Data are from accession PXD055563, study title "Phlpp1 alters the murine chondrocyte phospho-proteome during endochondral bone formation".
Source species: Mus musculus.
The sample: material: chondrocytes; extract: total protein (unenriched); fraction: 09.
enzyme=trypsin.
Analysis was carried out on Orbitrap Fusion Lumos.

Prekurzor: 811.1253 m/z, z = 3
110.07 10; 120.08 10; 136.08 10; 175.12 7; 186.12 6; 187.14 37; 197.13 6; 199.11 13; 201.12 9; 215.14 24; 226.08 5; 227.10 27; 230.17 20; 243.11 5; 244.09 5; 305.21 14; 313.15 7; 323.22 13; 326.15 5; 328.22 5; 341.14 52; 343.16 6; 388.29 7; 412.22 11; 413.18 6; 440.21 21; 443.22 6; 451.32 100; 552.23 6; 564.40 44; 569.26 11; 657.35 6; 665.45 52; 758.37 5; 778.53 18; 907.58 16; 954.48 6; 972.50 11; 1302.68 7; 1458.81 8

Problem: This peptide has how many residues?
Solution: Residue count: 19.

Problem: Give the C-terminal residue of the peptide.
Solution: Lysine, i.e. K.

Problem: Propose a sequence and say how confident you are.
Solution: TILSNQTVDIPENVEITLK(tmtpro)
Conf.: confident, 99%

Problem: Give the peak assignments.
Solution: a2+ = 187.14; b2-H2O+ = 197.13; internal-PE-CO = 199.11; internal-LS = 201.12; b2+ = 215.14; internal-EN-H2O = 226.08; internal-PE = 227.10; internal-NQ = 243.11; internal-EN = 244.09; tag ion = 305.21; b3+ = 328.22; internal-PEN = 341.14; internal-ENV = 343.16; internal-PENV = 440.21; internal-LSNQ = 443.22; y1+ = 451.32; y2+ = 564.40; internal-PENVE = 569.26; b6+ = 657.35; y3+ = 665.45; y4+ = 778.53; y5+ = 907.58; b9-H2O+ = 954.48; b9+ = 972.50